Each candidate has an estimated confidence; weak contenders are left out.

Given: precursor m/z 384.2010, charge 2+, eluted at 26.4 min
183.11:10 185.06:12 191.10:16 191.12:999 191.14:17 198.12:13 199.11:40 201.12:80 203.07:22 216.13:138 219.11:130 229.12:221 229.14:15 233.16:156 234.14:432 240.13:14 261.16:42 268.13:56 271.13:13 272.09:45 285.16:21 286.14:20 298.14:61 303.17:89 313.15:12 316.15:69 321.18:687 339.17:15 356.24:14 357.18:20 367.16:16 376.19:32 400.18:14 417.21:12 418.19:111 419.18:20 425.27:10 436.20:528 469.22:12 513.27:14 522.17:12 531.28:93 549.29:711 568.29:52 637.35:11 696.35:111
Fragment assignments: 234.14 (y2 +SK); 321.18 (y3 +S); 436.20 (y4 +D); 549.29 (y5 +L); 696.35 (y6 +F); 219.11 (b2 +AF); 216.13 (y2-H2O); 303.17 (y3-H2O); 418.19 (y4-H2O); 419.18 (y4-NH3); 531.28 (y5-H2O); 191.12 (a2); 185.06 (internal DS-H2O); 201.12 (internal LD-CO); 203.07 (internal DS); 229.12 (internal LD); 233.16 (internal FL-CO); 261.16 (internal FL); 298.14 (internal LDS-H2O); 316.15 (internal LDS); 376.19 (internal FLD)
Assignment: AFLDSSK
Match probability: 0.99
PTMs: none
Formula: C34H54N8O12
Backbone bonds with an ion: 5 of 6
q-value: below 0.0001
Protein: Uncharacterized protein (LMXM_31_0350, E9B2F6)
Residues: 60-66
Species: Leishmania mexicana
Residues whose order the peaks leave open: S6-K7

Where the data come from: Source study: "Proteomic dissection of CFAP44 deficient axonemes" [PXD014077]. The sample was sourced from Leishmania mexicana MHOM/GT/2001/U1103. Recorded for this sample: strain: MHOM/GT/2001/U1103 Cas9 T7; material: flagellar skeletons (axonemes) of promastigotes; genotype: parental (Cas9 T7); extract: detergent- and salt-insoluble flagellar skeleton fraction. Peptides were produced with trypsin as the protease. MS instrument: Q Exactive | fragmentation: HCD.